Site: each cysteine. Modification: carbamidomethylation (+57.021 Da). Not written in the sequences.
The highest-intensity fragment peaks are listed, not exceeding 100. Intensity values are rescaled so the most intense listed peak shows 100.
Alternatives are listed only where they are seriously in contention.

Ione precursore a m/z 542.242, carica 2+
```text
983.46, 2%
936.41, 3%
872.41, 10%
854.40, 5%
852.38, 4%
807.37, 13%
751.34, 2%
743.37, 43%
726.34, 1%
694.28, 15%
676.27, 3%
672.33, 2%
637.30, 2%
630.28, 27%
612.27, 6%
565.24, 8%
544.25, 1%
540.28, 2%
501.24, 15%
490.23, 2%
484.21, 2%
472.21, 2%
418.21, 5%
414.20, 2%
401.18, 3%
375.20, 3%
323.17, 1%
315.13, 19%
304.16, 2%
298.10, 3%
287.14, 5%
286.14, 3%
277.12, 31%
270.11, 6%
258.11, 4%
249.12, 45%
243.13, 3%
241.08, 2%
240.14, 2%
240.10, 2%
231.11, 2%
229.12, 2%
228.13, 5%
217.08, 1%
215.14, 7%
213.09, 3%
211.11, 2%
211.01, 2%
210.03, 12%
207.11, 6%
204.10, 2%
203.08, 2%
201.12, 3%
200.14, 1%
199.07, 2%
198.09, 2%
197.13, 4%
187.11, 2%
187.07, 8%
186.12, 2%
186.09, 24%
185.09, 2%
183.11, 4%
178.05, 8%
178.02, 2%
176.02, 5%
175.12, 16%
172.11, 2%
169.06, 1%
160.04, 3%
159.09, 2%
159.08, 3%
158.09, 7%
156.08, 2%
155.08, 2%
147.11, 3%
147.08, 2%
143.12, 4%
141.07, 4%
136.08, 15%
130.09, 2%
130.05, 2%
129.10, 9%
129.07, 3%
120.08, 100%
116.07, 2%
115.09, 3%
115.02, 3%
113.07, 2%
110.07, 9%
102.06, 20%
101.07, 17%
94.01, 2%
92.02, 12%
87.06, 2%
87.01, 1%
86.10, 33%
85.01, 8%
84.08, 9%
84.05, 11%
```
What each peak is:
175.12	y1
304.16	y2
418.21	y3
565.24	y4
694.28	y5
807.37	y6
936.41	y7
277.12	b2
158.09	y1-NH3
287.14	y2-NH3
401.18	y3-NH3
501.24	y4-CH4SO
630.28	y5-CH4SO
676.27	y5-H2O
743.37	y6-CH4SO
872.41	y7-CH4SO
249.12	a2
215.14	int(EI-CO)
243.13	int(EI)
84.05	immonium E-H2O
86.10	immonium L/I
87.06	immonium N
102.06	immonium E
120.08	immonium F
Plausible peptides: {"FEIEM(ox)NER": "99%"}
Elemental formula: C45H70N12O17S; Backbone bonds with an ion: 7 of 7; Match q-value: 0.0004; Species: Homo sapiens; Measured neutral mass: 1082.469 Da

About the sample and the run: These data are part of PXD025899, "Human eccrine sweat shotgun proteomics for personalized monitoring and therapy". This one is from Homo sapiens. Sample conditions: material: eccrine sweat; clinical group: healthy. Proteolytic enzyme: trypsin. Source instrument: Q Exactive Plus. These are deconvoluted peaks, so an ion of higher charge, the precursor included, can appear at its 1+ m/z.